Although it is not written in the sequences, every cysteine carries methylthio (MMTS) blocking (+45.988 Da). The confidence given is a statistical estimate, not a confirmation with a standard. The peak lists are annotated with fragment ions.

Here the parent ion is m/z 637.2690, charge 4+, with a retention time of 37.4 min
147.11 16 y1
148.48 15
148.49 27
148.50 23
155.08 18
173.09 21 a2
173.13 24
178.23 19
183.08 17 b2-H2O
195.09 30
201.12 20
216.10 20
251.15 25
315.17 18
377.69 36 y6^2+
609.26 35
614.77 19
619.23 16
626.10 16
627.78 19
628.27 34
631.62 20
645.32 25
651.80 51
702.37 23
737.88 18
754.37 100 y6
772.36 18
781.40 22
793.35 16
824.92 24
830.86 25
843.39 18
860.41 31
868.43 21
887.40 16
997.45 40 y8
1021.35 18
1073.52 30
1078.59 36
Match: EASQM[+15.9949]GHSSSSDTDINEPQMNHK, probability 60%; else something unlisted, probability 40%
Measured neutral mass: 2545.047 Da

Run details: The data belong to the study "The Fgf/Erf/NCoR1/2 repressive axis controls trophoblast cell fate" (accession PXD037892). Derived from Mus musculus. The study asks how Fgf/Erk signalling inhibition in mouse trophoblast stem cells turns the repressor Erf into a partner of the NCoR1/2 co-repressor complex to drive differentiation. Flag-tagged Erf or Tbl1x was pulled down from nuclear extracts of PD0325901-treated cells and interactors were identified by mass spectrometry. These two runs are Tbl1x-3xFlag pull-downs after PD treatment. Sample conditions: strain: TSGFP trophoblast stem cell line; material: trophoblast stem cells; genotype: Tbl1x-3xFlag overexpression; treatment: PD0325901; dose: 3 µM; extract: anti-FLAG co-immunoprecipitation of nuclear extract, on-bead digest; method: Orbitrap Fusion Lumos. Proteins were proteolysed with trypsin. Fragmentation = HCD.